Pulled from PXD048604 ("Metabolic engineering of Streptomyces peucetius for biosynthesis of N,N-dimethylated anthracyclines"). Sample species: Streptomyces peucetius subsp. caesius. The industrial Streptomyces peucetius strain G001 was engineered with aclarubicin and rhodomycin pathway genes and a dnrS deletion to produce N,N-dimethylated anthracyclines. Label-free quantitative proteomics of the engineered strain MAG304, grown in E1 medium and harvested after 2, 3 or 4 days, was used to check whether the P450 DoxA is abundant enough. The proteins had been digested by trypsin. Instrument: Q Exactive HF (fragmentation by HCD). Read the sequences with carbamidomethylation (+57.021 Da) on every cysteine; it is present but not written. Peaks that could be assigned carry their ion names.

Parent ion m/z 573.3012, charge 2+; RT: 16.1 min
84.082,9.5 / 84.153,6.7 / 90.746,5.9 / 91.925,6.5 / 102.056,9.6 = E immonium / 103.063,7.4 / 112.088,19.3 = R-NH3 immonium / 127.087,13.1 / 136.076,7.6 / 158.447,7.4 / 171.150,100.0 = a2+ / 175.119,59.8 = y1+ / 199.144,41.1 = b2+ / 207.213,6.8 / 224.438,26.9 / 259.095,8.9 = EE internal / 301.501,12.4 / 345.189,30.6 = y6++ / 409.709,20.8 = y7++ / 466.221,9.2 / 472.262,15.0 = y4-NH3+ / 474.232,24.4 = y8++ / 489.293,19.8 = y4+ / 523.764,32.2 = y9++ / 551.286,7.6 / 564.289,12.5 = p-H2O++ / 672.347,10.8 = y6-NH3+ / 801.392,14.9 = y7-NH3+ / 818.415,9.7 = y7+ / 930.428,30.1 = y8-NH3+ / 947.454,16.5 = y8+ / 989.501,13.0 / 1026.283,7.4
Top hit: VVEEAETGRR [almost certain, 99%]
Elemental formula: C46H80N16O18
Cleavages seen: 6 of 9
Precursor neutral mass: 1144.588 Da
Residues whose order the peaks leave open: A5-E6, T7-R9